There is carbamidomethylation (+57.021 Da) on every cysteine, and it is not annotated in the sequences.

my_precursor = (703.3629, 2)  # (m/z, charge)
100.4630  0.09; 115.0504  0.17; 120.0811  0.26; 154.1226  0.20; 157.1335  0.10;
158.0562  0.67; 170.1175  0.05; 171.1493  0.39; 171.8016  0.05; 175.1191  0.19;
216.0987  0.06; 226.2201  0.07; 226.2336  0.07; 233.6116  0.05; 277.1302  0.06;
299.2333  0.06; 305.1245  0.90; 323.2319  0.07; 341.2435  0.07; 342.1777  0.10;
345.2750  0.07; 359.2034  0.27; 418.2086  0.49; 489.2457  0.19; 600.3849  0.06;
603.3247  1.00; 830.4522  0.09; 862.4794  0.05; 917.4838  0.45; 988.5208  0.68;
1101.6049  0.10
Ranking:
1. (+43.01)-NFLASQVPFPSR (fairly high, 90%)
Modified residues: carbamylation on the N-terminus
Calculated monoisotopic mass: 1404.7150 Da
Bond coverage: 8 of 11
Source protein: 3-hydroxyacyl-CoA dehydrogenase type-2 (Hsd17b10, O08756)
Taxon: Mus musculus
Fragment ions: 120.08 = F immonium | 158.06 = b1 | 175.12 = y1 | 216.10 = int SQ | 277.13 = a2 | 305.12 = b2 | 342.18 = y3-NH3 | 359.20 = y3 | 418.21 = b3 | 489.25 = b4 | 603.32 = y5 | 830.45 = y7 | 917.48 = y8 | 988.52 = y9 | 1101.60 = y10

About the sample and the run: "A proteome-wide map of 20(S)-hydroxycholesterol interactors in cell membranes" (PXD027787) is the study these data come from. Species: Mus musculus. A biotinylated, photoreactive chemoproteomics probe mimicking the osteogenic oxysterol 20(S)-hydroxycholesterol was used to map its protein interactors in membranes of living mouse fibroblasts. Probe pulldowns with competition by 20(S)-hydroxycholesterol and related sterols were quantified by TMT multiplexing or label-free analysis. The sample: strain: NIH3T3; material: cell lysate; extract: biotinylated 20(S)-hydroxycholesterol probe pulldown. Digestion protease: trypsin. Precursors were fragmented using HCD.